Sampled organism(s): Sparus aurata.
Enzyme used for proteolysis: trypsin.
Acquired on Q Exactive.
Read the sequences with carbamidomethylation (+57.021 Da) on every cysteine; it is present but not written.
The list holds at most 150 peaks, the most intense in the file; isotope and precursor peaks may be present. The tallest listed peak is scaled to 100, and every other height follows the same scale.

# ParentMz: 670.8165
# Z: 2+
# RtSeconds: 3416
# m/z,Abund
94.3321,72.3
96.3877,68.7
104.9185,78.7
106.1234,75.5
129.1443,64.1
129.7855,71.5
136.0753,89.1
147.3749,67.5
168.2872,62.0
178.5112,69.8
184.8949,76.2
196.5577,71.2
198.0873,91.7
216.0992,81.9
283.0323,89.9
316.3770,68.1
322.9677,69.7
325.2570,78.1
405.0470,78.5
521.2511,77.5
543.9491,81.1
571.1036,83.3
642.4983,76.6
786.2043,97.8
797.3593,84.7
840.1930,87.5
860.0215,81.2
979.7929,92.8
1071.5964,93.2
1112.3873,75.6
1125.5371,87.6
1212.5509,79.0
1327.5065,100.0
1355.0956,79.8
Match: QSLSQFEMQSR
Certainty: probable
Formula: C55H89N17O20S
Monoisotopic mass: 1339.6190 Da
Error: -0.4 ppm
Bonds covered: 4 of 10
Order taken from the database: L3-Q5, F6-E7, M8-R11
Peaks accounted for: 198.09: b2-H2O; 216.10: b2; 521.25: y4; 797.36: y6; 1125.54: y9; 1212.55: y10